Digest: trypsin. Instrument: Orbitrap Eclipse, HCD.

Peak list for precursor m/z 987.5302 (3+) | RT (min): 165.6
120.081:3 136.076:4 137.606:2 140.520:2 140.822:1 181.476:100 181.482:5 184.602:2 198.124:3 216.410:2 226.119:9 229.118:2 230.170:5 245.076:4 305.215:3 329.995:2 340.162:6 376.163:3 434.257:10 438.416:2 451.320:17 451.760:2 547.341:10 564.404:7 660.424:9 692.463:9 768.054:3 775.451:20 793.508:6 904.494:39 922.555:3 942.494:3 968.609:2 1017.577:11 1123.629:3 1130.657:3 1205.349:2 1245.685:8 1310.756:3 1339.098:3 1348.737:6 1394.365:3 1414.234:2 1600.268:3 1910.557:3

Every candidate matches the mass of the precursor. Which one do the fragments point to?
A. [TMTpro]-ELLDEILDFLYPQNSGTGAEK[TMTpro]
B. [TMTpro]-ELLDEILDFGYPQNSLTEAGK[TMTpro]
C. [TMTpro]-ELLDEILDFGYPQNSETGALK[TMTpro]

Candidate C, [TMTpro]-ELLDEILDFGYPQNSETGALK[TMTpro].

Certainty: almost certain, 99%
Assignments:
- b5, 904.494
- b4, 775.451
- y1, 451.320
- b6, 1017.577
- b2, 547.341
- b1, 434.257
- int(PQ), 226.119
- y4, 692.463
- b3, 660.424
- b8, 1245.685
- y2, 564.404
- y5, 793.508
- int(PQN), 340.162
- y10, 1348.737
- int(DE), 245.076
- immonium Y, 136.076
- y6, 922.555
- immonium F, 120.081
- b7, 1130.657
- int(PQ-CO), 198.124
- tag ion, 305.215
- y8, 1123.629
- int(LD), 229.118